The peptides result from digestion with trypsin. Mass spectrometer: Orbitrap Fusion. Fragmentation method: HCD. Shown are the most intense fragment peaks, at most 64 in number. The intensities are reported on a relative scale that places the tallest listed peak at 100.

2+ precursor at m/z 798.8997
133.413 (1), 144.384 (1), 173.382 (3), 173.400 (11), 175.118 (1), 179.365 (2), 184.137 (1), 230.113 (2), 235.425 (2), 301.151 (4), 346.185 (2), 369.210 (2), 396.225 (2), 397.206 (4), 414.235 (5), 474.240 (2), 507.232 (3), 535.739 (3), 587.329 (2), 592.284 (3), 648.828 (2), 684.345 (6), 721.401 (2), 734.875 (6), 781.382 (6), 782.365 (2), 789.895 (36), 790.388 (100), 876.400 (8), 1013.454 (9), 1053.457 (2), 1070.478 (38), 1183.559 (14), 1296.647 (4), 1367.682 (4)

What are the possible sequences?
QTALIGHC(cam)ELQGNR (confidence 99%)

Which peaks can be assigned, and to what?
790.388 [precursor-17^2] | 1070.478 [y(9)] | 789.895 [precursor-18^2] | 1183.559 [y(10)] | 1013.454 [y(8)] | 876.400 [y(7)] | 684.345 [y(12)^2] | 734.875 [y(13)^2] | 414.235 [b(4)] | 1367.682 [y(12)] | 301.151 [b(3)] | 397.206 [b(4)-17] | 1296.647 [y(11)] | 592.284 [y(10)^2] | 535.739 [y(9)^2] | 507.232 [y(8)^2] | 346.185 [y(3)] | 1053.457 [y(9)-17] | 474.240 [y(4)] | 230.113 [b(2)] | 587.329 [y(5)] | 721.401 [b(7)] | 648.828 [y(11)^2] | 396.225 [b(4)-18] | 175.118 [y(1)]

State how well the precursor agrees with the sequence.
Error in ppm: +0.6 (calculated m/z 798.8992).

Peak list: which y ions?
y1, y3, y4, y5, y7, y8, y9, y10, y11, y12 and y13.

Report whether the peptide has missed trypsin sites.
The peptide contains none.